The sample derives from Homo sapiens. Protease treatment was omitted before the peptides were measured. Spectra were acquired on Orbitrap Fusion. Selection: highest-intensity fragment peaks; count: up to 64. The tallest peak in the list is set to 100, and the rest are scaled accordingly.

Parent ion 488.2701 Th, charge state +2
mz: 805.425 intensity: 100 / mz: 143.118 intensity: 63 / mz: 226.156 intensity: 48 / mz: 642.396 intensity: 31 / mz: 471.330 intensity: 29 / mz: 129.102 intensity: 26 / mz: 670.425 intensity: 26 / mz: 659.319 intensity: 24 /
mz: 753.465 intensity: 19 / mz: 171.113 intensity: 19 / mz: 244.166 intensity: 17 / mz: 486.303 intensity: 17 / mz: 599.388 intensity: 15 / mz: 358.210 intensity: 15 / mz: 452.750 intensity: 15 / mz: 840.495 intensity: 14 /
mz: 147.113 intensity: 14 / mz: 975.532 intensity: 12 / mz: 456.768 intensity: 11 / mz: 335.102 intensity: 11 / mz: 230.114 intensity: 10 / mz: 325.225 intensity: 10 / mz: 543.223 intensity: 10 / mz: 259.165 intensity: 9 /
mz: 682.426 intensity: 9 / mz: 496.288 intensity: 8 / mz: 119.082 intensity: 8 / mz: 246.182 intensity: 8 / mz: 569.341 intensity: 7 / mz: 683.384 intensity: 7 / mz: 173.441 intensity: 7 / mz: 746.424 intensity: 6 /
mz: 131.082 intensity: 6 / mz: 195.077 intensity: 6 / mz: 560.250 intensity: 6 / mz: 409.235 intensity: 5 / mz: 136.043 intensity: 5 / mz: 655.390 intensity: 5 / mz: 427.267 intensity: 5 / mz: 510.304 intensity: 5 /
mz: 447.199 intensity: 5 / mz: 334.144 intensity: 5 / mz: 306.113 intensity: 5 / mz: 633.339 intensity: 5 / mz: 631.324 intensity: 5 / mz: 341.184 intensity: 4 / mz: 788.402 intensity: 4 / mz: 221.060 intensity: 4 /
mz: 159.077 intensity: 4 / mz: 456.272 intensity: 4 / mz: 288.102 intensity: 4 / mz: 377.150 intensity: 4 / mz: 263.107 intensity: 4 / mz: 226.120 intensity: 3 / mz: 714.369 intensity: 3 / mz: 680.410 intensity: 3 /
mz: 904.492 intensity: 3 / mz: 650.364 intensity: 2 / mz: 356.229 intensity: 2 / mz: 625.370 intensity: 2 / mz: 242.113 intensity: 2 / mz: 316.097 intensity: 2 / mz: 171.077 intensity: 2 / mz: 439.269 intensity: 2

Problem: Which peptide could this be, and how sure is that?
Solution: {"ASM(ox)AIKNPK": "near certain, 99%"}

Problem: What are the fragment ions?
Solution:
226.156 → y2-H2O
129.102 → y1-H2O
670.425 → y6
753.465 → y7-CH4SO
244.166 → y2
486.303 → y4
599.388 → y5
358.210 → y3
452.750 → y8 2+
840.495 → y8-CH4SO
147.113 → y1
975.532 → parent
131.082 → a2
409.235 → y7 2+
427.267 → AIKN internal
306.113 → b3
341.184 → y3-NH3
159.077 → b2
456.272 → parent-CH4SO 2+
288.102 → b3-H2O
377.150 → b4
714.369 → b7-H2O
904.492 → y8
356.229 → IKN internal
242.113 → b3-CH4SO

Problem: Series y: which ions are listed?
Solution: y1, y2, y3, y4, y5, y6, y7 and y8.